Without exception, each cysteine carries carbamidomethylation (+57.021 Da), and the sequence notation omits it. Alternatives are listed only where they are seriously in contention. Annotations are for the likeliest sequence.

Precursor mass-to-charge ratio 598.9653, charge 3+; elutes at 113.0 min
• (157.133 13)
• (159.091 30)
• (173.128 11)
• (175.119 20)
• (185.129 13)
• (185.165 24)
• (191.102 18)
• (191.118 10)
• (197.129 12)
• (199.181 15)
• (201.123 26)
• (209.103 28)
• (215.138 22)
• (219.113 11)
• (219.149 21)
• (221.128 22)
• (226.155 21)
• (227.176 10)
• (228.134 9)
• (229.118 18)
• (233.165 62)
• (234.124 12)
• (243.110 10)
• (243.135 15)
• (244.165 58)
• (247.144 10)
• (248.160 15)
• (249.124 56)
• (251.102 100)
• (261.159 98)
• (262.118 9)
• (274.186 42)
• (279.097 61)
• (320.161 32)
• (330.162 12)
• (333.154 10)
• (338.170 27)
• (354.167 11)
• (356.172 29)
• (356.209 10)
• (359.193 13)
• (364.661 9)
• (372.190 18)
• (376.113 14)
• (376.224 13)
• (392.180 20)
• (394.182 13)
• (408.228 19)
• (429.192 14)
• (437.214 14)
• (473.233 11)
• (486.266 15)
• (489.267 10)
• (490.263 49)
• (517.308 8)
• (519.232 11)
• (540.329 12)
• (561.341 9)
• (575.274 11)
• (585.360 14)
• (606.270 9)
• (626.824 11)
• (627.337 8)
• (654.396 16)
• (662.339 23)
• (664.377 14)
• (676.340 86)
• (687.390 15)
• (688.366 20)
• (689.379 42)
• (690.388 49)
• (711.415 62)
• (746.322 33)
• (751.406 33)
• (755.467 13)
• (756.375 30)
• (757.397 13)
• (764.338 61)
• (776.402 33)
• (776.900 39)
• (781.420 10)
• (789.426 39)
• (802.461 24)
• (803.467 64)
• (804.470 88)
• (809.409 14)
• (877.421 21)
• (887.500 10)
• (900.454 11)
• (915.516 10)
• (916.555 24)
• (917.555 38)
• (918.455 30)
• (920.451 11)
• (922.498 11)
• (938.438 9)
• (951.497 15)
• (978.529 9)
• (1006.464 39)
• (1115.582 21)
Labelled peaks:
- y2, 248.16
- y3, 376.22
- y4, 490.26
- y5, 676.34
- y6, 789.43
- y7, 918.46
- b2, 209.10
- b3, 356.17
- b4, 519.23
- b5, 606.27
- b6++, 354.17
- b7, 764.34
- b8, 877.42
- b9, 1006.46
- y3-NH3, 359.19
- y4-NH3, 473.23
- y5-NH3++, 330.16
- y7-H2O, 900.45
- b7-H2O, 746.32
- imm(W), 159.09
Plausible peptides:
  AHFYSTGIEIWNQTK (0.99)
Modified residues: none | Chemical formula: C83H119N21O24 | Theoretical neutral mass: 1793.8737 Da | Explained intensity: 23% | Bond coverage: 12 of 14 | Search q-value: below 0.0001 | Species: Aquifex aeolicus | Measured neutral mass: 1793.874 Da | Residues the ladder does not order: A1-H2, T14-K15
Further peaks fit a co-eluting peptide: FANLSFITQR (2+), giving y1 175.12, b2 219.11, b3 333.15, y4 517.31, y5 664.38, y6 751.41

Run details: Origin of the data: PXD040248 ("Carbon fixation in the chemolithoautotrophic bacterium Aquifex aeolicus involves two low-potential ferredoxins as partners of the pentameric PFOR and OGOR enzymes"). The sample was sourced from Aquifex aeolicus. Sample details: strain: VF5; material: cells; medium: SME mineral medium with thiosulfate under H2/CO2; time: late exponential phase; extract: total protein extract (5% SDS), S-Trap digestion. The digest was prepared with trypsin. How were the spectra acquired? On Q Exactive, using HCD.